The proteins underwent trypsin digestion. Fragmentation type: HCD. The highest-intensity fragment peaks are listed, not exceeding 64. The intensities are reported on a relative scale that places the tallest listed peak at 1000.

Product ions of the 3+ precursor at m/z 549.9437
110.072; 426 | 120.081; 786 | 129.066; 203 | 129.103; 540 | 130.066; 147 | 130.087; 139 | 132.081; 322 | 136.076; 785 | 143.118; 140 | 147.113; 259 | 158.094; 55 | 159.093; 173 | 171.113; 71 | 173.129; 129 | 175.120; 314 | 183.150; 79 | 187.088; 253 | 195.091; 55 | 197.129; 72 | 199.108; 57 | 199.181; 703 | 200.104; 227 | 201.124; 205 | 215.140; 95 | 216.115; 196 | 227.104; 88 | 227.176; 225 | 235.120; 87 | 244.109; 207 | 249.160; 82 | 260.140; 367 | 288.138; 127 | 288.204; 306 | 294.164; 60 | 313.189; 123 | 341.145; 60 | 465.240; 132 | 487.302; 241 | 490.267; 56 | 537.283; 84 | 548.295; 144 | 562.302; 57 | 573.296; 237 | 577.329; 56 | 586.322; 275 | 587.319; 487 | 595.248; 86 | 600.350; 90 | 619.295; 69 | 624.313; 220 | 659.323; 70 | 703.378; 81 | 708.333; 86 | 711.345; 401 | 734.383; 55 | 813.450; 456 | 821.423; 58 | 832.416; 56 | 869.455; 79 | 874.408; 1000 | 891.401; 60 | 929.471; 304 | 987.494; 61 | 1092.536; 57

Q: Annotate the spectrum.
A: 129.103 -> y1-H2O | 130.087 -> y1-NH3 | 136.076 -> immonium Y | 147.113 -> y1 | 159.093 -> immonium W | 216.115 -> a2 | 244.109 -> b2 | 465.240 -> y8++ | 487.302 -> y4 | 703.378 -> y6 | 832.416 -> y7 | 929.471 -> y8 | 1092.536 -> y9

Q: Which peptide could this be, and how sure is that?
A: GWAQLYPETDPSRK [99%]

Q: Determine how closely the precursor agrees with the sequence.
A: Taking 549.9424 as the calculated m/z, the error equals +2.4 ppm.

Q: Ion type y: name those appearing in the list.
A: y1, y4, y6, y7, y8 and y9.